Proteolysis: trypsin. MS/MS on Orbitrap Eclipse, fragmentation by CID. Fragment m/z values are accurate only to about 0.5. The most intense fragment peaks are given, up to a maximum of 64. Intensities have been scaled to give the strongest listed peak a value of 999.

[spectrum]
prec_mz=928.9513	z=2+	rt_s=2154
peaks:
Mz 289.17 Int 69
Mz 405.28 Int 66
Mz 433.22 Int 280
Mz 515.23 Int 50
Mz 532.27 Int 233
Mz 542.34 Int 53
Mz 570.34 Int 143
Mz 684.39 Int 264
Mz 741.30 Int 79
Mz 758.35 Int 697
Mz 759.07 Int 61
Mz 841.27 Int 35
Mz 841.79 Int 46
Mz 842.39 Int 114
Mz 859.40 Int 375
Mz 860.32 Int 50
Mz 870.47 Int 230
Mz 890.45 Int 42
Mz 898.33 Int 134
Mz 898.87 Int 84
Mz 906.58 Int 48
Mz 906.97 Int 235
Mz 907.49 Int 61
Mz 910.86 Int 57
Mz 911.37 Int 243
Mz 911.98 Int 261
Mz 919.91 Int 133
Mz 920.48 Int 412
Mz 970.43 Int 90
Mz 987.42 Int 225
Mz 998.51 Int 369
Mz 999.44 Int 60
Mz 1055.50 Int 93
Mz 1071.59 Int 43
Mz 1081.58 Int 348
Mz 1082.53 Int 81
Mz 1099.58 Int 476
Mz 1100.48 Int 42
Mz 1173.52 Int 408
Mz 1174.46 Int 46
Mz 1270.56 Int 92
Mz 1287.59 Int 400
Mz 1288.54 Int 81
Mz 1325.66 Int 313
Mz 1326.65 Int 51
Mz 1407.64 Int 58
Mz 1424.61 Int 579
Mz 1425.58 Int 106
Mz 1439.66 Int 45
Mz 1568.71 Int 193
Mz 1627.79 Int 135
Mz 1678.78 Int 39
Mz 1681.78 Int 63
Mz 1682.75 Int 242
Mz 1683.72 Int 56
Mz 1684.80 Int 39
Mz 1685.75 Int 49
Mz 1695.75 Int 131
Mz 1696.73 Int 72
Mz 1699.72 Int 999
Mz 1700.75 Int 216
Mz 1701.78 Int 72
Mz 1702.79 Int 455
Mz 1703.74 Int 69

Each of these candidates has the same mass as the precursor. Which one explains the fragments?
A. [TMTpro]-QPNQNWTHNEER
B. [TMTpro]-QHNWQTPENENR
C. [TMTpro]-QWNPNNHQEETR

B, sequence [TMTpro]-QHNWQTPENENR.

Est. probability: 99%
Peak labels:
  289.17 y2
  405.28 a1
  433.22 b1
  515.23 y4-NH3
  532.27 y4
  542.34 a2
  570.34 b2
  684.39 b3
  741.30 y6-NH3
  758.35 y6
  841.27 y7-H2O
  842.39 y7-NH3 or a4
  859.40 y7
  860.32 y7 M+1
  870.47 b4
  919.91 precursor-H2O^2
  970.43 y8-NH3 or a5
  987.42 y8
  998.51 b5
  999.44 b5 M+1
  1071.59 a6
  1081.58 b6-H2O
  1099.58 b6
  1100.48 b6 M+1
  1173.52 y9
  1174.46 y9 M+1
  1270.56 y10-NH3
  1287.59 y10
  1288.54 y10 M+1
  1325.66 b8
  1326.65 b8 M+1
  1407.64 y11-NH3
  1424.61 y11
  1425.58 y11 M+1
  1439.66 b9
  1568.71 b10
  1682.75 b11
  1683.72 b11 M+1